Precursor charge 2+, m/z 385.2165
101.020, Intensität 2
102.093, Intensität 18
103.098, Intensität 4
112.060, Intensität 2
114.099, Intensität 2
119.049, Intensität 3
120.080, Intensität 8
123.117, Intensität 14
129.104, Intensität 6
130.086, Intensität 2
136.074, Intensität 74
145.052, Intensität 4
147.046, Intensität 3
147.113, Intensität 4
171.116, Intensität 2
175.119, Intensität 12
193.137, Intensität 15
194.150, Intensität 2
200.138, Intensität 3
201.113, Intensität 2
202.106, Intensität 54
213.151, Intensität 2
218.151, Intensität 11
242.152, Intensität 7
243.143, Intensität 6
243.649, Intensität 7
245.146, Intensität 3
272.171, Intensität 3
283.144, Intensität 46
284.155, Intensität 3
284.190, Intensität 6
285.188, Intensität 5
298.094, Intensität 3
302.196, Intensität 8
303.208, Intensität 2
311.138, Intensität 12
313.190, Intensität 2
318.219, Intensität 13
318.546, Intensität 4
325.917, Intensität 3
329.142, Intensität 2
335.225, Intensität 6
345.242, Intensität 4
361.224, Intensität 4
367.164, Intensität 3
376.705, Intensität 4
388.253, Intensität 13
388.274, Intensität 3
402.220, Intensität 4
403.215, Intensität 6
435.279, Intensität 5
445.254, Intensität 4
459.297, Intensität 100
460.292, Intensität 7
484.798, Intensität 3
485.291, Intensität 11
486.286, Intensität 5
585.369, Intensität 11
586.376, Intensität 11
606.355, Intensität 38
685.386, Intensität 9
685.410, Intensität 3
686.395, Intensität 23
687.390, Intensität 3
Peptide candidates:
* YFAGIAK (prob. 98%)
Elemental formula: C38H56N8O9
Theoretical neutral mass: 768.4170 Da
Error: +1.8 ppm
Explained intensity: 49%
Backbone bonds with an ion: 5 of 6
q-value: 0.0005
Taxon: Cannabis sativa
Residues the ladder does not order: G4-I5
Fragment annotation: y1 +K (147.113), y2 +A (218.151), y4 +GI (388.253), y5 +A (459.297), y6 +F (606.355), b2 +YF (311.138), y1-NH3 (130.086), y2-H2O (200.138), a2 (283.144), parent-NH3 2+ (376.705), int. AGI (242.152), imm(F) (120.080), imm(Y) (136.074)

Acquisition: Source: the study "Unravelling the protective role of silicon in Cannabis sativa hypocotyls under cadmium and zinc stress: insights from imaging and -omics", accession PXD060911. This one is from Cannabis sativa. About 50 mg hypocotyl lysed (PreOmics iST), homogenized, sequentially extracted into 3 cell wall protein fractions, Bradford quantified, 50 µg digested (iST); nanoLC (Eksigent NanoLC-425) coupled to TripleTOF 6600+. Sample details: material: hypocotyl; treatment: cadmium + silicon. Digestion enzyme: trypsin. Tandem mass spectra were obtained on TripleTOF 6600 by means of CID fragmentation.